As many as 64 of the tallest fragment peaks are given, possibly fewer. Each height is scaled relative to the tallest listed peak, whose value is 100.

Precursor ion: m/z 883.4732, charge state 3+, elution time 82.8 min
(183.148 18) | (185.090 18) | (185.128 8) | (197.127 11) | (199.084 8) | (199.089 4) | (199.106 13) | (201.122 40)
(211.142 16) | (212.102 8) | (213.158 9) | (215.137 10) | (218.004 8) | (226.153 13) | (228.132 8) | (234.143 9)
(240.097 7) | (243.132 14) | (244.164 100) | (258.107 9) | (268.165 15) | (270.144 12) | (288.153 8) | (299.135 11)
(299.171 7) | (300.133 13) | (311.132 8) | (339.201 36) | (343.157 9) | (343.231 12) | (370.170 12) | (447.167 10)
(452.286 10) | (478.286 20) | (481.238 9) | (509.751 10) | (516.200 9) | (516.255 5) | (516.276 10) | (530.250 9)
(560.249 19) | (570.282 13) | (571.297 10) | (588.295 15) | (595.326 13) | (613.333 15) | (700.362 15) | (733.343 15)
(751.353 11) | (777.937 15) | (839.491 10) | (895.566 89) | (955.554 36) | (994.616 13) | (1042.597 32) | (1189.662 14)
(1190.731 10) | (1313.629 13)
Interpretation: SLSATGAYPIGALEQFSPTIMVAVPK (0.90)
Modifications: none | Formula: C121H194N28O36S | Monoisotopic mass: 2647.3931 Da | Precursor error: +1.8 ppm | Intensity explained: 46% | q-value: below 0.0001 | Protein match: Long-chain acyl-CoA synthetase 1 (U5TUL9) | Location: 346-371 | Observed mass: 2647.398 Da | Stretches of unproven order: S1-L2, A4-A7, P9-Q15, P18-A23, P25-K26
Peak identities: b2 201.122 | y2-H2O 226.153 | y2 244.164 | int. PIG 268.165 | b3-H2O 270.144 | b3 288.153 | int. PIGA 339.201 | y3 343.231 | int. PIGAL 452.286 | y9++ 478.286 | b7-H2O 570.282 | b7 588.295 | y11++ 595.326 | int. PTIMVA 613.333 | b8-H2O 733.343 | b8 751.353 | y9 955.554 | y10 1042.597 | y11 1189.662

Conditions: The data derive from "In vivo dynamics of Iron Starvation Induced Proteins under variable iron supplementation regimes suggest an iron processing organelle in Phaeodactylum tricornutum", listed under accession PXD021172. Origin (species): Phaeodactylum tricornutum. The sample: material: cells. Proteolysis: trypsin. What were the spectra measured on? Q Exactive Plus.